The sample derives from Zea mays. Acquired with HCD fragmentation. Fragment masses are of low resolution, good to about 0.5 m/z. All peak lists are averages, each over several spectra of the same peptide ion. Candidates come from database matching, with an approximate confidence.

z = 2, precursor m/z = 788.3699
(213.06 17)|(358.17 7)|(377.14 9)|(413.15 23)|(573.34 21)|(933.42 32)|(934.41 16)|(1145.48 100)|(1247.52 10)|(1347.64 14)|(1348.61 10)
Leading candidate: DITTPDFVFYSDR
Confidence in the match: very likely, 90%
Modifications: none; Chemical formula: C72H102N16O24; Calculated mass: 1574.7253 Da; Bond coverage: 4 of 12; Order not fixed by the main ion series: D1-I2, P5-D6, F7-Y10, S11-R13
What each peak is: 377.14 (y3), 933.42 (y7), 1145.48 (y9), 573.34 (y9²⁺), 1347.64 (y11), 413.15 (b4-H2O), 934.41 (y7 M+1), 1348.61 (y11 M+1)